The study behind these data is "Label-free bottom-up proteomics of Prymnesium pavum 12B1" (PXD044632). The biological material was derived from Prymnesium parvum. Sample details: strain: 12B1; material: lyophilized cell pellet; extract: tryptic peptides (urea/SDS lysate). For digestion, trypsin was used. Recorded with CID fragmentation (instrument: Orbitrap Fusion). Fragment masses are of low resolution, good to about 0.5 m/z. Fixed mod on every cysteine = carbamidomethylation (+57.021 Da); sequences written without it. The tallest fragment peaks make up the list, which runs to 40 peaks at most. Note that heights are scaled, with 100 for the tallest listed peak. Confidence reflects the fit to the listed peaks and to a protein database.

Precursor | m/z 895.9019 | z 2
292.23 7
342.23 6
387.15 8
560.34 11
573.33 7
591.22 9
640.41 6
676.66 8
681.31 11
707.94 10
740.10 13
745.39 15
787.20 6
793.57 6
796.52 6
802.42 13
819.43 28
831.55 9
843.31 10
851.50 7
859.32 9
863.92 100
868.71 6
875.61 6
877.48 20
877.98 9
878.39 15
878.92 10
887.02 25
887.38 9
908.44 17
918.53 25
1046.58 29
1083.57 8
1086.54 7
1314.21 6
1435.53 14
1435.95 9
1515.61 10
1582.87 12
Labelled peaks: 591.22 is y5; 819.43 is y8; 918.53 is y9; 1046.58 is y10; 1435.53 is y13; 1582.87 is y14; 745.39 is b6; 1086.54 is b9; 1515.61 is b14; 387.15 is y3-H2O; 573.33 is y5-H2O; 802.42 is y8-NH3; 851.50 is y15-H2O^2; 887.02 is parent-H2O^2
Sequence: AHM[+15.9949]M[+15.9949]EIQVNGGSVEEK (high, 99%)
Modified residues: oxidation on M3 and oxidation on M4
Formula: C72H119N21O28S2
Share of listed intensity explained: 39%
Bonds covered: 8 of 15
Species: Prymnesium parvum